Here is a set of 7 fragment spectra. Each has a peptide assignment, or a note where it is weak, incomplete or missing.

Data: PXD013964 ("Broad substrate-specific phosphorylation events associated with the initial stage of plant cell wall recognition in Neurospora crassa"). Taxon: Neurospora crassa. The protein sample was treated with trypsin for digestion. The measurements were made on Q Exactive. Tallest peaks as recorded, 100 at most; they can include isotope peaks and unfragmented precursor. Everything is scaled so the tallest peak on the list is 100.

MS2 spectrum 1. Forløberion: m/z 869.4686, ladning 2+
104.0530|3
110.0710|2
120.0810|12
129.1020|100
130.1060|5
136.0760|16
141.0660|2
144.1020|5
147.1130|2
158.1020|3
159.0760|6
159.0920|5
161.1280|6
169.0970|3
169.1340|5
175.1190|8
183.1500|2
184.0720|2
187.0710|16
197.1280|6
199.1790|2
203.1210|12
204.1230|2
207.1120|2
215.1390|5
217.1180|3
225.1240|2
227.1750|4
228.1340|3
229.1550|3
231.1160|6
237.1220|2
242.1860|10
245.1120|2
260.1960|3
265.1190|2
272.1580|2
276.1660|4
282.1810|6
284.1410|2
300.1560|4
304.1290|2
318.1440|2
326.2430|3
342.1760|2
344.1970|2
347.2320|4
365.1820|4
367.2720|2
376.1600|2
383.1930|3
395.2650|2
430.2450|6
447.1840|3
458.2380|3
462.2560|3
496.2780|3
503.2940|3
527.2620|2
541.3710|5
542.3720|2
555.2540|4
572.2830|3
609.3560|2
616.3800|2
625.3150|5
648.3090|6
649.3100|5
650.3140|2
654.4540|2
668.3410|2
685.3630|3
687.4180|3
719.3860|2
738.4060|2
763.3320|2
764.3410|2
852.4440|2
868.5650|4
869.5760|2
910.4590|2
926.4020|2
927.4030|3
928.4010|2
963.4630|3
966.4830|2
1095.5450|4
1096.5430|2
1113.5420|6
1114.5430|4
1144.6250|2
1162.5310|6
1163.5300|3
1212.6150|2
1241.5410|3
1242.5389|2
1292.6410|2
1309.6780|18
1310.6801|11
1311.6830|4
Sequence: unassigned

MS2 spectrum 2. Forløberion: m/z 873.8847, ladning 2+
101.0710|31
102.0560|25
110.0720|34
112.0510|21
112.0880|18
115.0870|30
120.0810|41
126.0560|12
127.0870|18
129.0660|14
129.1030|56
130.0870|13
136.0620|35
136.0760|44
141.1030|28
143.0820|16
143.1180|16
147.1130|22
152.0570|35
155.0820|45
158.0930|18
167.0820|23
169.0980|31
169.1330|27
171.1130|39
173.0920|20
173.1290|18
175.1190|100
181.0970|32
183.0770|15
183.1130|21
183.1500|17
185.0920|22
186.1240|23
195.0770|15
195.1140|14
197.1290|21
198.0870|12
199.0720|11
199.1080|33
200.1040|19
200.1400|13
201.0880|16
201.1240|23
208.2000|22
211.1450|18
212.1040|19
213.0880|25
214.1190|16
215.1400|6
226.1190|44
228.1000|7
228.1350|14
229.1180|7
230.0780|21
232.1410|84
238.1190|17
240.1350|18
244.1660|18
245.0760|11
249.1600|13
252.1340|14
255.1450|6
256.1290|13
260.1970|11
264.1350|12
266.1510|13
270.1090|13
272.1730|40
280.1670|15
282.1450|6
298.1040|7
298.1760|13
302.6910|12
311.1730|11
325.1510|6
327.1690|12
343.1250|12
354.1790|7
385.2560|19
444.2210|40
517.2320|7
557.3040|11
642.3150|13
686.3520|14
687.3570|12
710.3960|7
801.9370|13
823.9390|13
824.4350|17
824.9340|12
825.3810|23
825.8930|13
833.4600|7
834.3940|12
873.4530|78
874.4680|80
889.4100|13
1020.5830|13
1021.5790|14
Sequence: no reliable match

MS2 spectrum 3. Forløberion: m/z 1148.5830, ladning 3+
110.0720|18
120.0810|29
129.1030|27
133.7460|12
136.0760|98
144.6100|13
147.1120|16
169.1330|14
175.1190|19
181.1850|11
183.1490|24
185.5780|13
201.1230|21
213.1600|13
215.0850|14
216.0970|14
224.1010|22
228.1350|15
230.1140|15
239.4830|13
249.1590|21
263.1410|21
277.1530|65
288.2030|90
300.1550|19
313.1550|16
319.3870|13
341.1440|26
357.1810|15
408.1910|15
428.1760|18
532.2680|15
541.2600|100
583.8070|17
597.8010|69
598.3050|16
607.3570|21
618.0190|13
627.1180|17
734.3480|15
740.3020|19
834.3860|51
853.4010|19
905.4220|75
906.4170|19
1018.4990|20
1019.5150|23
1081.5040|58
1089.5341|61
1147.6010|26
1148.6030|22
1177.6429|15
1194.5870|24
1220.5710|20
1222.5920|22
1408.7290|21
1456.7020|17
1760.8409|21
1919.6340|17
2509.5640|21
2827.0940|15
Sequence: none found

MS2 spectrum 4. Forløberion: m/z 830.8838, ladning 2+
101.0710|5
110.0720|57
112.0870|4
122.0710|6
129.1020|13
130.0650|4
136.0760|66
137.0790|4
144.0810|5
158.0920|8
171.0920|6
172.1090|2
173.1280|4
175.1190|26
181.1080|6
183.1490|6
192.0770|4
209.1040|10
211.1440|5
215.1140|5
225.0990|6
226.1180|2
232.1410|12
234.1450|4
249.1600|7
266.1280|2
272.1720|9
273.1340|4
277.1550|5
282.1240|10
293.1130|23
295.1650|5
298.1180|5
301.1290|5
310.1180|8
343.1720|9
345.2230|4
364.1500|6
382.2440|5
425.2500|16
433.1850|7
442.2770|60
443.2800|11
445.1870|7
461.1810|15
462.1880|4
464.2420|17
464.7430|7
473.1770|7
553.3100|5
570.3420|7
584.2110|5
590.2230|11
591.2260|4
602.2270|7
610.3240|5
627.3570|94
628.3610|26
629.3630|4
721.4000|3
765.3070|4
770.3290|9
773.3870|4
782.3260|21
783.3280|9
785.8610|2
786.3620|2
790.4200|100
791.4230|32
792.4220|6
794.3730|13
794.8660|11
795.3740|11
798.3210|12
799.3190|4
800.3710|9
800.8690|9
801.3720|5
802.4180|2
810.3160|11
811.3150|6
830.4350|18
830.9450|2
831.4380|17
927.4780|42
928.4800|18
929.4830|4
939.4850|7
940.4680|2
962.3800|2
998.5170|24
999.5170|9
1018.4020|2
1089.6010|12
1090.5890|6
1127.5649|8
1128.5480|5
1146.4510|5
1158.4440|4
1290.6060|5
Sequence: unknown

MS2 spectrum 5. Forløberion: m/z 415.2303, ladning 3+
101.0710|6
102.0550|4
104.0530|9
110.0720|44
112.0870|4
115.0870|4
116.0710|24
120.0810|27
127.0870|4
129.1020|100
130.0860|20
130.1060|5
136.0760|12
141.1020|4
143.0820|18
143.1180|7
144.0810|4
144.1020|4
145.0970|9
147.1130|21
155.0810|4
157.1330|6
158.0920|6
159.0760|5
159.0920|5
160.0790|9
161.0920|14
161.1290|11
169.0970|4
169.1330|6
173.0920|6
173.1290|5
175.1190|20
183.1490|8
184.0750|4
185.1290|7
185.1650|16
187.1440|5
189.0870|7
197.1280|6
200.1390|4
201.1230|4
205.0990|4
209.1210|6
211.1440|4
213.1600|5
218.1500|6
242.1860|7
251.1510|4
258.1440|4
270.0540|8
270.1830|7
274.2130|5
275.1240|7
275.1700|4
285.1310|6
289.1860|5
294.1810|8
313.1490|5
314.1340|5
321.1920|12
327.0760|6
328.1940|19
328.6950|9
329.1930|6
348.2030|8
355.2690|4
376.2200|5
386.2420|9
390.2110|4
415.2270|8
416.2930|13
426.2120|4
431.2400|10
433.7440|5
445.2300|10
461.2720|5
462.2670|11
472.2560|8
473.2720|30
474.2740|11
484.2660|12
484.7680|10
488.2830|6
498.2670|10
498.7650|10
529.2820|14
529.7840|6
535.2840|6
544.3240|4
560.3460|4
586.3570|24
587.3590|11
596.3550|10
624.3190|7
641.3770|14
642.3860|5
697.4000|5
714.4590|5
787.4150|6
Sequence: unassigned

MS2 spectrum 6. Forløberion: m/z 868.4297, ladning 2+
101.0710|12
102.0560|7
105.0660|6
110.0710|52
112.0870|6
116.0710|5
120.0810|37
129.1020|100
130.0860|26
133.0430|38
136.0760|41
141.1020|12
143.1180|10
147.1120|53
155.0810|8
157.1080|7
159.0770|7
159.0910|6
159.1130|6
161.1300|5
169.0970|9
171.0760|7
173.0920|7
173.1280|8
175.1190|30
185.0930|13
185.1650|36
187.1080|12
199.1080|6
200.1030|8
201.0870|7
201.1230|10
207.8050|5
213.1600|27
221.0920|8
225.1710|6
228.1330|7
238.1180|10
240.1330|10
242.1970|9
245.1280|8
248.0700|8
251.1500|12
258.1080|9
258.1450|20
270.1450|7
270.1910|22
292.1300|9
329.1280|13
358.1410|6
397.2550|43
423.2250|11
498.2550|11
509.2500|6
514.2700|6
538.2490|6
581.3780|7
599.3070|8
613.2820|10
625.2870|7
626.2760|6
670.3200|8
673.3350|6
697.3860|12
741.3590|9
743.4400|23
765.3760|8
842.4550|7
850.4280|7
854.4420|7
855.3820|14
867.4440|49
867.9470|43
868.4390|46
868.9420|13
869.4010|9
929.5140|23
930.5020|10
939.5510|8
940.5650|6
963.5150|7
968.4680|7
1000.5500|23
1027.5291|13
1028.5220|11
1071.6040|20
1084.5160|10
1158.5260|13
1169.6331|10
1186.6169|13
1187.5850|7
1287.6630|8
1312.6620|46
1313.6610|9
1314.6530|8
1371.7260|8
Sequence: no peptide assigned

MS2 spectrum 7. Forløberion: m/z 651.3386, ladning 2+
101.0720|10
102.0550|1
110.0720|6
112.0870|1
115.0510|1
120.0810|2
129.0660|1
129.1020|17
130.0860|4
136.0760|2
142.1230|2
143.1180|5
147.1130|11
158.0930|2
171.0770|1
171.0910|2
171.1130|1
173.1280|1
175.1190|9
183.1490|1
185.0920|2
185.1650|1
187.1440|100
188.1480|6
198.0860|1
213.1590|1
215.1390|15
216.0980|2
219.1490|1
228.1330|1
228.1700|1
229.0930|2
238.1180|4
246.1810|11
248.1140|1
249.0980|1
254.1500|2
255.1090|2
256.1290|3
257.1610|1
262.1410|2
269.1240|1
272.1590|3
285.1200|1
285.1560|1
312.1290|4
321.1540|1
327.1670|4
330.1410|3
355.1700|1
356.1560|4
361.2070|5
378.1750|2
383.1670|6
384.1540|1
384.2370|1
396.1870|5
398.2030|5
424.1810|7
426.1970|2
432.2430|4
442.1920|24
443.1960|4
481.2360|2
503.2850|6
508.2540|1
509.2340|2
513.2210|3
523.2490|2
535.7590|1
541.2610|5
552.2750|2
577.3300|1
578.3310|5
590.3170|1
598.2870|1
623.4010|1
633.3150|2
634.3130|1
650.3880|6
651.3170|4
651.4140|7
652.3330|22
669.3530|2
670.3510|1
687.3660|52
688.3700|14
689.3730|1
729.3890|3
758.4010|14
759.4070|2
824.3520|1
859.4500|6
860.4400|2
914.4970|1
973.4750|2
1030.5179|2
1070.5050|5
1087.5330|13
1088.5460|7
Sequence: no peptide assigned